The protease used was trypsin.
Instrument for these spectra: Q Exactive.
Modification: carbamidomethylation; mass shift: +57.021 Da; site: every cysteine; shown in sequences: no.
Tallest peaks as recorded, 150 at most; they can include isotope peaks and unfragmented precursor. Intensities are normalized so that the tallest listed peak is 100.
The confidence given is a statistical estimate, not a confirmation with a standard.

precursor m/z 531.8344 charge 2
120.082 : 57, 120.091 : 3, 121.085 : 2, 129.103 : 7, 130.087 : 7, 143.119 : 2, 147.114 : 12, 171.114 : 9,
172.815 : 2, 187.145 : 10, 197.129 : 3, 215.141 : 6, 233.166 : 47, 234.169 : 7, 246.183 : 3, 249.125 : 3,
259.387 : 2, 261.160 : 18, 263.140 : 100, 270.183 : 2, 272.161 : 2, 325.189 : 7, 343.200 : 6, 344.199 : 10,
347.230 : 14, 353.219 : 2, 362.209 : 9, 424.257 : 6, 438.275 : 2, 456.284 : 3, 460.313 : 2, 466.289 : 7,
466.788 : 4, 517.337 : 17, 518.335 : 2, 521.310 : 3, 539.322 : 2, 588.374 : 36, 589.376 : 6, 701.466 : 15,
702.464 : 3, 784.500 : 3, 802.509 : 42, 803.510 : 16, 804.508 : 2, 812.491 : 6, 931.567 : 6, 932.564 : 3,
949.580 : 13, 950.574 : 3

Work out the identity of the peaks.
147.11 y(1)+ +K, 246.18 y(2)+ +V, 347.23 y(3)+ +T, 460.31 y(4)+ +L, 517.34 y(5)+ +G, 588.37 y(6)+ +A, 701.47 y(7)+ +L, 802.51 y(8)+ +T, 949.58 y(9)+ +F, 261.16 b(2)+ +IF, 362.21 b(3)+ +T, 129.10 y(1)-H2O+, 130.09 y(1)-NH3+, 784.50 y(8)-H2O+, 931.57 y(9)-H2O+, 466.29 y(9)-H2O++, 344.20 b(3)-H2O+, 233.17 a(2)+, 143.12 internal GL-CO, 171.11 internal GL, 187.15 internal TL-CO, 197.13 internal TL-H2O, 215.14 internal TL, 249.13 internal FT, 272.16 internal GLT, 343.20 internal TLAG, 120.08 Imm-F, 121.09 Imm-F 13C, 234.17 a(2)+ 13C, 466.79 y(9)-H2O++ 13C, 589.38 y(6)+ 13C, 702.46 y(7)+ 13C, 803.51 y(8)+ 13C, 804.51 y(8)+ 13C2, 932.56 y(9)-H2O+ 13C

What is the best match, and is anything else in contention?
- IFTLAGLTVK [secure]